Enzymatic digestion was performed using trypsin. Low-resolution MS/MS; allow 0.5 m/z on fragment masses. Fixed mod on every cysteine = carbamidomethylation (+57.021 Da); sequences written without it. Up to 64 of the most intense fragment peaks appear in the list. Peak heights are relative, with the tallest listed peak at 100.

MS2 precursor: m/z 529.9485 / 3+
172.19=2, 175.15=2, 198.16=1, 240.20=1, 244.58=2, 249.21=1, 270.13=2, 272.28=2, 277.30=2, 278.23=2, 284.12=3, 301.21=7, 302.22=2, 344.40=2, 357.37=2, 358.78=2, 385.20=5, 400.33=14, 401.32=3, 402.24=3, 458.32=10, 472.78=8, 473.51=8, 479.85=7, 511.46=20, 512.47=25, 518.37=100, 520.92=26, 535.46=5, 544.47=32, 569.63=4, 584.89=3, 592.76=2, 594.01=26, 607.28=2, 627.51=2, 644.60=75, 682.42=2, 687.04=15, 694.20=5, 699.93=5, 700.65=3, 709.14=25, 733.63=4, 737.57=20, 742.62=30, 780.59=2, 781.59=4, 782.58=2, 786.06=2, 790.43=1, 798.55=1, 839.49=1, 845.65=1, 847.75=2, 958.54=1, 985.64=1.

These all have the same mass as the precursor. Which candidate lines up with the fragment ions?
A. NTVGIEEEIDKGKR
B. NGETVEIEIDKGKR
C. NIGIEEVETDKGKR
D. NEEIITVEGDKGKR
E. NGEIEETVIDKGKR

Answer B: NGETVEIEIDKGKR.

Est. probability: 0.99
Matched peaks:
b2+: 172.19
y1+: 175.15
b3-NH3+: 284.12
b3+: 301.21
b4-NH3+: 385.20
y8++: 479.85
y9-H2O++: 535.46
y9++: 544.47
y10-H2O++: 584.89
y10++: 594.01
y11++: 644.60
y12-H2O++: 699.93
y12++: 709.14
y13++: 737.57